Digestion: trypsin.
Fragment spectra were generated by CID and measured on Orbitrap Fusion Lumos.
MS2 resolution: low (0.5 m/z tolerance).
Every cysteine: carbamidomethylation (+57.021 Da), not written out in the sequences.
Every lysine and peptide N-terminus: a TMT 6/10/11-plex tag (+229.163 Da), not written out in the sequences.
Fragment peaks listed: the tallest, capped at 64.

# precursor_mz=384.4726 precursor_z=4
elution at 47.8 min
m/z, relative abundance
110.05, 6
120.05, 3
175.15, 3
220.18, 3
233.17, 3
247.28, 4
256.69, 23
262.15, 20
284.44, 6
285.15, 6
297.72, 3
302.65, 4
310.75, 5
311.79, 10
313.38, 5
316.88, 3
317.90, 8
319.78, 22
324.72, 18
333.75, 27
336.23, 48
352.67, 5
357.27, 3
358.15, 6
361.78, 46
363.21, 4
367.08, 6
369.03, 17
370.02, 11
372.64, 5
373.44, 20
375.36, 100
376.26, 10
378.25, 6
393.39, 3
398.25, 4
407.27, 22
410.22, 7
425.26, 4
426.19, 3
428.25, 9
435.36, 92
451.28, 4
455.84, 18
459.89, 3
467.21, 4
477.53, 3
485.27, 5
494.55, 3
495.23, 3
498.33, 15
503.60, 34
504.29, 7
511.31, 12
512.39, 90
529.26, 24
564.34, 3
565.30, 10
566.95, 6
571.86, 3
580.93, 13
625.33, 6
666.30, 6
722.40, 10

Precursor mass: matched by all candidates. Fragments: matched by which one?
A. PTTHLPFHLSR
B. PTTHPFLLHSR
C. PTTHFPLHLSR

Option C: PTTHFPLHLSR.

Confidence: 0.99
Interpreted peaks: 110.05 [Imm-H], 120.05 [Imm-F], 175.15 [y(1)], 256.69 [y(4)²⁺], 262.15 [y(2)], 333.75 [b(4)²⁺], 336.23 [y(8)³⁺], 361.78 [y(6)²⁺], 375.36 [y(3)], 376.26 [y(3) isotope], 407.27 [b(5)²⁺], 410.22 [b(2)-H2O], 428.25 [b(2)], 435.36 [y(7)²⁺], 455.84 [b(6)²⁺], 503.60 [y(8)²⁺ or b(7)-H2O²⁺], 511.31 [b(3)-H2O], 512.39 [b(7)²⁺ or y(4)], 529.26 [b(3)], 580.93 [b(8)²⁺], 625.33 [y(5)], 666.30 [b(4)], 722.40 [y(6)]